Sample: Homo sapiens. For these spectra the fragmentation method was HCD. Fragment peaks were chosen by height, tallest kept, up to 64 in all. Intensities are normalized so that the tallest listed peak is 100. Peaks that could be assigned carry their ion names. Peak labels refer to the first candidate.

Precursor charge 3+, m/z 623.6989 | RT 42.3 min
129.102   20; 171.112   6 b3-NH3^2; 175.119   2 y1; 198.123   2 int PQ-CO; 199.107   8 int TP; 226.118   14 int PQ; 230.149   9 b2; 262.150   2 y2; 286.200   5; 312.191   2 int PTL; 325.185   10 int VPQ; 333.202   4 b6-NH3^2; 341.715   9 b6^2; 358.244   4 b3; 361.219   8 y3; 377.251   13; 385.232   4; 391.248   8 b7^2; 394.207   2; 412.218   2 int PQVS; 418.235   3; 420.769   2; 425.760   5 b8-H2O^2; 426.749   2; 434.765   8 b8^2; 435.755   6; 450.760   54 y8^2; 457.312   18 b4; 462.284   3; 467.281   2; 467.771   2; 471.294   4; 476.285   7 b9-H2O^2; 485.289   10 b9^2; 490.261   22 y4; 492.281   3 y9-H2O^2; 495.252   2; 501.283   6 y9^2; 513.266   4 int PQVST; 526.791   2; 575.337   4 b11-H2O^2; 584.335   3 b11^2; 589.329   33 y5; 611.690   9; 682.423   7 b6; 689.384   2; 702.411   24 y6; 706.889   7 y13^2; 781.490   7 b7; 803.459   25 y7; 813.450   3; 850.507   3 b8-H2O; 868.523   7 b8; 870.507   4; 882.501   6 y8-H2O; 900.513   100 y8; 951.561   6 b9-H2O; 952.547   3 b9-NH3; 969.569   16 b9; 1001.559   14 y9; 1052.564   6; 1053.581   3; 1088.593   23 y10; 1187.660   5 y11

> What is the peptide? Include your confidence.
TKKVPQVSTPTLVEVSR
Chance of being right: 99%

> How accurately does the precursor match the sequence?
Calculated m/z: 623.6983; error: +0.9 ppm.

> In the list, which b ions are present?
b2, b3, b4, b6, b7, b8, b9 and b11.